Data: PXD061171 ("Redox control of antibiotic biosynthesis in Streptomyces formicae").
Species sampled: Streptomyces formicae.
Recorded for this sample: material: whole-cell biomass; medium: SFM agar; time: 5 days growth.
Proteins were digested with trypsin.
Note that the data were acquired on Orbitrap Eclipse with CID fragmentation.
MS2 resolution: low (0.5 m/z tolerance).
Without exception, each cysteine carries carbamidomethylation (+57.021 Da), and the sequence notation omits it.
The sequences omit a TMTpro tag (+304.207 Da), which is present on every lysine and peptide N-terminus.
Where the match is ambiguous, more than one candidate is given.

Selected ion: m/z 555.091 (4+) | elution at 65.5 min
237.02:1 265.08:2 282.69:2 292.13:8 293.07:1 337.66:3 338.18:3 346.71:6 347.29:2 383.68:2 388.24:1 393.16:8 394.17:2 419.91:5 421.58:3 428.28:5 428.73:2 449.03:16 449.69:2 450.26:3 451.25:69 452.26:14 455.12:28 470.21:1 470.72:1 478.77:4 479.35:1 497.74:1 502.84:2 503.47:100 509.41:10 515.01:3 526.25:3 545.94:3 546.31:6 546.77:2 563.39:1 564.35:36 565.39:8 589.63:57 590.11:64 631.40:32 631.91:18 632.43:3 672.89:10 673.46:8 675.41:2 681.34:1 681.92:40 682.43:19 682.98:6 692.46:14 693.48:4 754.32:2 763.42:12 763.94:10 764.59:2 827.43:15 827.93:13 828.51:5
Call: KADAGPITYQLK
Estimated probability: 0.99
Close rivals: -
Modifications: only the fixed ones | Molecular formula: C83[13C]21H172N18[15N]6O27 | Monoisotopic mass: 2216.3350 Da | Share of listed intensity explained: 39% | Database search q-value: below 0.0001 | From protein: Uncharacterized protein (KY5_6404c, A0A291QIL1) | Protein positions: 111-122 | Neutral mass: 2216.335 Da | Order taken from the database: K1-I7
Peak annotations: y1 = 451.25, b8++ = 681.92, y2 = 564.35, b7++ = 631.40, b10++ = 827.43, y1 13C = 452.26, y3 = 692.46, b9++ = 763.42, b8-H2O++ = 672.89, y2 13C = 565.39, y3++ = 346.71, y2-H2O = 546.31, y4++ = 428.28, y5++ = 478.77, y3 13C = 693.48